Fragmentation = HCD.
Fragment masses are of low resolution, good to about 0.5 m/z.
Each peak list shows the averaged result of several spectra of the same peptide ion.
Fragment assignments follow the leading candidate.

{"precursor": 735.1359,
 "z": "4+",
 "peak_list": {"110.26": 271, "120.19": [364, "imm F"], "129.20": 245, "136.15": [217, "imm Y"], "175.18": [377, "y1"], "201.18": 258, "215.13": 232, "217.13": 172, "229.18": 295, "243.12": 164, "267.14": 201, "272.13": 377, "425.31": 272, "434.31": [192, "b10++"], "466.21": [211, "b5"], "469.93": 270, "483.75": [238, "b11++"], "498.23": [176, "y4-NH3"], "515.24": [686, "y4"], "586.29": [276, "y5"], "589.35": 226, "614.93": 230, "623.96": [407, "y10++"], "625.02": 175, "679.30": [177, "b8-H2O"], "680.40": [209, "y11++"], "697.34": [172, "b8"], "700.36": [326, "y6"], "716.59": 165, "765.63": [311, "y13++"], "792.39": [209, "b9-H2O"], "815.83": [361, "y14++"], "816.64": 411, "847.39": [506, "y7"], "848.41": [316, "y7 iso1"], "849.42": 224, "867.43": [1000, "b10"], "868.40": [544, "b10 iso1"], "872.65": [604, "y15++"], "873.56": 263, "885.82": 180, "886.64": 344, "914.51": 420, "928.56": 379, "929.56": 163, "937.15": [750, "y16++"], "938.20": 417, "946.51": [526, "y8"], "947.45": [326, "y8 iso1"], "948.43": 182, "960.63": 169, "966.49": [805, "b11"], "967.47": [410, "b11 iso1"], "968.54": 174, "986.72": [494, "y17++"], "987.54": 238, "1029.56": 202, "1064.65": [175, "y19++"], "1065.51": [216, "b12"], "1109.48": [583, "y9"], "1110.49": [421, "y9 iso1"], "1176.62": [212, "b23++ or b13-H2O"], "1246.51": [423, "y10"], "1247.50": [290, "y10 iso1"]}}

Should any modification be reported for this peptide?
No modification to report.

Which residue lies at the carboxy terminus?
Arginine, written R.

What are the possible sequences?
TGGHLGSSLGVVELTVALHYVFNAPQDR
Assignment confidence: 0.99

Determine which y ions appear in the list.
y1, y4, y5, y6, y7, y8, y9, y10, y11, y13, y14, y15, y16, y17 and y19.

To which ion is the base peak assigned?
The peak at m/z 867.43 belongs to b10, i.e. the first 10 residues (TGGHLGSSLG), charge 1+.